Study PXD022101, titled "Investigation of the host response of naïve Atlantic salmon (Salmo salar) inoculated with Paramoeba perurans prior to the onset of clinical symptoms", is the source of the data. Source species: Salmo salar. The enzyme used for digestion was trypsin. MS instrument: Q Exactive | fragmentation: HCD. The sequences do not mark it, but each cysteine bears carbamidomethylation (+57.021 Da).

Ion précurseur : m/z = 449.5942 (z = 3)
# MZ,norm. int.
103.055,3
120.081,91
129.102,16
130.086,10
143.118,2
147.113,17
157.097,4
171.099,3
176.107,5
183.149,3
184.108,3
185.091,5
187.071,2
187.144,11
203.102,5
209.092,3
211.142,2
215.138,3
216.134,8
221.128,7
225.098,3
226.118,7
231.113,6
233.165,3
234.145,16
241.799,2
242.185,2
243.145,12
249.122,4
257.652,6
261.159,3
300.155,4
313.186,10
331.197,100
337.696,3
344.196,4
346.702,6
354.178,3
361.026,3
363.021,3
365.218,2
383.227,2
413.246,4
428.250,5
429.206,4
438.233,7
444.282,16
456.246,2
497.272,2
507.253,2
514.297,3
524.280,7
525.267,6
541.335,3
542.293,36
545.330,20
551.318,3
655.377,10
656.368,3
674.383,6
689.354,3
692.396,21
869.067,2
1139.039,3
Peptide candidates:
1) NKEGLIFTLPSK, probability 99%
Molecular formula: C62H103N15O18 | Calculated monoisotopic mass: 1345.7606 Da | Precursor error: +0.2 ppm | Share of listed intensity explained: 86% | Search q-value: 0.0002 | Protein match: Apolipoprotein B-100 (apoba, A0A1S3SQ44) | Location: 3653-3664
Interpreted peaks: 331.197 y3, 120.081 immonium F, 542.293 b5, 692.396 y6, 545.330 y5, 147.113 y1, 234.145 y2, 129.102 y1-H2O, 444.282 y4, 243.145 b2, 187.144 int. TL-CO, 313.186 y3-H2O, 655.377 b6, 130.086 y1-NH3, 216.134 y2-H2O, 221.128 int. FT-CO, 226.118 b2-NH3, 524.280 b5-H2O, 525.267 b5-NH3, 674.383 y6-H2O, 231.113 int. FT-H2O, 346.702 y6++, 428.250 int. KEGL, 185.091 int. PS, 344.196 a3, 249.122 int. FT, 300.155 int. EGL, 429.206 b4, 157.097 y3-H2O++, 233.165 int. IF-CO, 337.696 y6-H2O++, 354.178 b3-H2O, 215.138 int. TL, 183.149 int. LP-CO, 514.297 a5, 261.159 int. IF, 187.071 int. EG, 211.142 int. LP